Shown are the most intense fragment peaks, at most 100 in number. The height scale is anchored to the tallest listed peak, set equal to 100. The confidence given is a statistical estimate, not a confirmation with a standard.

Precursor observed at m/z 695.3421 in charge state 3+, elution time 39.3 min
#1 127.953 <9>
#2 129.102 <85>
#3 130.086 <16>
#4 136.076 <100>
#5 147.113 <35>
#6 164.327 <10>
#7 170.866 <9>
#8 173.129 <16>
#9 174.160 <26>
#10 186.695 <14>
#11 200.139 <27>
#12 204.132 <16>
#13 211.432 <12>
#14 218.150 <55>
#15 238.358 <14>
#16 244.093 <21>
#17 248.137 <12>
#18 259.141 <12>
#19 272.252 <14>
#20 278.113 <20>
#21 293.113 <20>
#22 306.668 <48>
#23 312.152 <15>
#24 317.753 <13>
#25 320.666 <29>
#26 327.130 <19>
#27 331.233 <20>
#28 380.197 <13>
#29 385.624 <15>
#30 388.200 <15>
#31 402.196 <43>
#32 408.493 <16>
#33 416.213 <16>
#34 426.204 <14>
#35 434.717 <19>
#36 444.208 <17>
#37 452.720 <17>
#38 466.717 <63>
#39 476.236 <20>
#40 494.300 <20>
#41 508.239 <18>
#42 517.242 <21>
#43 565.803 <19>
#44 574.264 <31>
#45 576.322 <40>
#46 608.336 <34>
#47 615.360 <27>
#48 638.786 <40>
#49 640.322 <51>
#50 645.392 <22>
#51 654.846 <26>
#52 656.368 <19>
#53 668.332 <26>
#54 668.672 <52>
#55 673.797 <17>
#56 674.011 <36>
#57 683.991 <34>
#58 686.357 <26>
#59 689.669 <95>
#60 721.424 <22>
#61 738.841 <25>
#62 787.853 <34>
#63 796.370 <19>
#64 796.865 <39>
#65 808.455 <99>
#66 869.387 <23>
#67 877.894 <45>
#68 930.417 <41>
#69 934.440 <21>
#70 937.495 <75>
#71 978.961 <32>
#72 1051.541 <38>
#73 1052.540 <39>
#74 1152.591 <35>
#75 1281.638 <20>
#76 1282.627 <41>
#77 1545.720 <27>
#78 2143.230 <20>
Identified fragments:
y1 +K 147.113
y2 +A 218.150
y3 +I 331.233
y4 +Y 494.300
y5 +N 608.336
y6 +L 721.424
y7 +S 808.455
y8 +E 937.495
y9 +N 1051.541
y10 +T 1152.591
y11 +E 1281.638
b5 640.322
b5²⁺ 320.666
b6²⁺ +Y 402.196
b7²⁺ +E 466.717
b8²⁺ +T 517.242
b9²⁺ +N 574.264
b10²⁺ +E 638.786
b12²⁺ +SL 738.841
y1-H2O 129.102
y1-NH3 130.086
y2-H2O 200.139
b5-CH4SO 576.322
b5-NH3²⁺ 312.152
b8-H2O²⁺ 508.239
precursor-CH4SO³⁺ 674.011
precursor-NH3³⁺ 689.669
internal-NE 244.093
internal-NY 278.113
internal-YE 293.113
internal-NESL 444.208
imm Y 136.076
y9 13C 1052.540
Sequence: KM[+15.9949]NLHYETNESLNYIAK (99%)
PTMs: oxidation on M2
Molecular formula: C91H142N24O30S
Theoretical neutral mass: 2083.0044 Da
Intensity explained: 57%
Backbone bonds with an ion: 12 of 16
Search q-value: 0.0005
Measured neutral mass: 2083.004 Da

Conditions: Conditions of this sample: organism: Lactiplantibacillus plantarum; strain: PCM 2675; material: extracellular vesicles; medium: MRS agar. The peptides result from digestion with trypsin. The instrument in this experiment was Q Exactive HF.